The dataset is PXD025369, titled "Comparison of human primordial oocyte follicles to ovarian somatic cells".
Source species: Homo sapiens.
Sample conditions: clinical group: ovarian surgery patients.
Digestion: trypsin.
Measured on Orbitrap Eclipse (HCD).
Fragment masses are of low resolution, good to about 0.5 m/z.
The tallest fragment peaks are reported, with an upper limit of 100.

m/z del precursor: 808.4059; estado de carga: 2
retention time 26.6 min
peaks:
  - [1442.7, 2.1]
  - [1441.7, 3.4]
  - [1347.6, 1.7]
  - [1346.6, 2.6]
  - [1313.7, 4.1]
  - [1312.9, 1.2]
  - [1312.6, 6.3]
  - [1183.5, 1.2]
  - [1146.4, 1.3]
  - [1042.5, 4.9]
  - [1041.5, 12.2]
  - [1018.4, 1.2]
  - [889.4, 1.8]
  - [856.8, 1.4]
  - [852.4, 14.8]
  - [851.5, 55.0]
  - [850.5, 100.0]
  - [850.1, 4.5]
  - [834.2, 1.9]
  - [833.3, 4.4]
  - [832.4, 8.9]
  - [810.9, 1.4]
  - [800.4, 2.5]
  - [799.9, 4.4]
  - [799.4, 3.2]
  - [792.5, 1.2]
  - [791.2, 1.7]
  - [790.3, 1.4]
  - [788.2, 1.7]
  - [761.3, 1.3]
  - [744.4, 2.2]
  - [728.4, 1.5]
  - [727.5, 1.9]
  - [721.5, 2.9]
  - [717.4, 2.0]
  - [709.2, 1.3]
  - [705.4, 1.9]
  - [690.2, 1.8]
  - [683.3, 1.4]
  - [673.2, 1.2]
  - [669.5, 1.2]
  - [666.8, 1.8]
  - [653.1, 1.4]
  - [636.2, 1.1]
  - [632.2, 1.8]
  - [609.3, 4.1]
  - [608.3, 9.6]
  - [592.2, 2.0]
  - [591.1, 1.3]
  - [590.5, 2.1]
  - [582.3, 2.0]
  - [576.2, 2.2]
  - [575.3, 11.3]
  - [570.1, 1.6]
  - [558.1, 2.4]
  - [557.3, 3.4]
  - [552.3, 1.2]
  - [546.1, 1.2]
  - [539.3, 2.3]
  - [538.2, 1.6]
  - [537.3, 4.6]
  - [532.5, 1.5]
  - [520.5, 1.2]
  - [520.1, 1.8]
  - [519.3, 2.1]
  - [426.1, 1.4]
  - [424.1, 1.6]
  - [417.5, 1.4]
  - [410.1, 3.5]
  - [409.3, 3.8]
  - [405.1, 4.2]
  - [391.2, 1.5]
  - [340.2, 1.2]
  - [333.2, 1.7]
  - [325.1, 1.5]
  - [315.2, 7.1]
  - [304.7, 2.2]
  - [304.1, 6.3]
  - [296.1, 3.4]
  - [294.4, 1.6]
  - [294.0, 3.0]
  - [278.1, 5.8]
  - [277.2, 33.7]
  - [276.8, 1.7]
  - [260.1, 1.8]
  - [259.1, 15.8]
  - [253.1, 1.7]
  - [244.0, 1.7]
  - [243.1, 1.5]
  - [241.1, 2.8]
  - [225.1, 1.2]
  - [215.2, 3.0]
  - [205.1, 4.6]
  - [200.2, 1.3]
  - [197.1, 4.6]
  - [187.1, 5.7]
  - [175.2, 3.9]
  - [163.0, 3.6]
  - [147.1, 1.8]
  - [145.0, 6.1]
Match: IRSLQEQADAAEER
Estimated probability: 0.90
Calculated monoisotopic mass: 1614.7962 Da
Matched intensity: 13%
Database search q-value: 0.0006
Source protein: Isoform 5 of Tropomyosin alpha-1 chain (TPM1, P09493-5)
Residues whose order the peaks leave open: I1-R2, S3-D9, A10-E12
Annotated peaks:
- 1041.5: b9
- 575.3: y5
- 304.1: y2
- 1312.6: b12
- 1042.5: b9 isotope
- 175.2: y1
- 1441.7: b13
- 557.3: y5-H2O
- 799.4: precursor-H2O++
- 1346.6: y12
- 576.2: y5 isotope
- 744.4: y7-NH3
- 1442.7: b13 isotope
- 1347.6: y12 isotope